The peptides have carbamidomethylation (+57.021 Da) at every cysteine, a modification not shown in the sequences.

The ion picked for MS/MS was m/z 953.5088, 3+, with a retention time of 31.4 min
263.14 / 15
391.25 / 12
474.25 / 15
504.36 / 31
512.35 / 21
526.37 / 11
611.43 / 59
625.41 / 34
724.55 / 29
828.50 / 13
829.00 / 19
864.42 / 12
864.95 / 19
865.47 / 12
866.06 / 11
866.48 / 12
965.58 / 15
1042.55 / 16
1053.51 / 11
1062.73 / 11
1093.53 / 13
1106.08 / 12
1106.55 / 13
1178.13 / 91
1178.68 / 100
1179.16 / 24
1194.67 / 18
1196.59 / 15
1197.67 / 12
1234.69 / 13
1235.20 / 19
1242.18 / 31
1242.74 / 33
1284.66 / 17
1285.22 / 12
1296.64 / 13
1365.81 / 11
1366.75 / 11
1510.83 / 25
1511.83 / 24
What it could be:
* KYVIPGDVVTTGPFRPEQNTVLEGNK [60%]
Peaks accounted for:
263.14 / 15 [none]
391.25 / 12 [b3]
474.25 / 15 [none]
504.36 / 31 [b4]
512.35 / 21 [none]
526.37 / 11 [none]
611.43 / 59 [none]
625.41 / 34 [none]
724.55 / 29 [none]
828.50 / 13 [none]
829.00 / 19 [none]
864.42 / 12 [none]
864.95 / 19 [b16^2]
865.47 / 12 [none]
866.06 / 11 [none]
866.48 / 12 [none]
965.58 / 15 [none]
1042.55 / 16 [none]
1053.51 / 11 [none]
1062.73 / 11 [none]
1093.53 / 13 [none]
1106.08 / 12 [none]
1106.55 / 13 [none]
1178.13 / 91 [y22^2]
1178.68 / 100 [none]
1179.16 / 24 [none]
1194.67 / 18 [none]
1196.59 / 15 [none]
1197.67 / 12 [none]
1234.69 / 13 [y23^2]
1235.20 / 19 [none]
1242.18 / 31 [none]
1242.74 / 33 [none]
1284.66 / 17 [y24^2]
1285.22 / 12 [none]
1296.64 / 13 [none]
1365.81 / 11 [y25^2]
1366.75 / 11 [y12-H2O]
1510.83 / 25 [none]
1511.83 / 24 [none]

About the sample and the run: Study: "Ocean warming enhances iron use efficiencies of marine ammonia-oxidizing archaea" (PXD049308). Origin (species): Nitrosopumilus maritimus SCM1. The digesting enzyme was trypsin. What were the spectra measured on? Orbitrap Fusion. The fragment scans are low resolution (about ±0.5 m/z).